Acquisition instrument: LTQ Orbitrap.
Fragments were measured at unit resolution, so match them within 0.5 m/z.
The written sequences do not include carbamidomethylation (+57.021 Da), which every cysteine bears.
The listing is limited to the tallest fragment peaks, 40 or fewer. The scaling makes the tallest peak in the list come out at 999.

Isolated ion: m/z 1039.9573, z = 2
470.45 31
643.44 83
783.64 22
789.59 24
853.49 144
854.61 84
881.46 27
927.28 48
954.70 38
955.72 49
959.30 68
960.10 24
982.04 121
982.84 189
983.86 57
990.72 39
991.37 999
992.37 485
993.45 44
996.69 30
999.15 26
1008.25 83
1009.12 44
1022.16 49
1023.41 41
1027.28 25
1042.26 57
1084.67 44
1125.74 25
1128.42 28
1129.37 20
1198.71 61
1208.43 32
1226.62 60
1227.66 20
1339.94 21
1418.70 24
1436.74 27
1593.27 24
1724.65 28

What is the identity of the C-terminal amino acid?
It is arginine (R).

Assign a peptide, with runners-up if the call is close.
IIKDES(ph)DDETPISSM(ox)FR
Confidence: secure, 99%
Lower-ranked matches: none close

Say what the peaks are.
b4 470.45, y5 643.44, b7-H3PO4 783.64, y7 or a7 853.49, b7 881.46, y8 954.70, precursor-H3PO4²⁺ 991.37, b8 996.69, b9 1125.74, y10 1198.71, b10 1226.62, b10 isotope 1227.66, b12-H2O 1418.70, b12 1436.74, y14 1724.65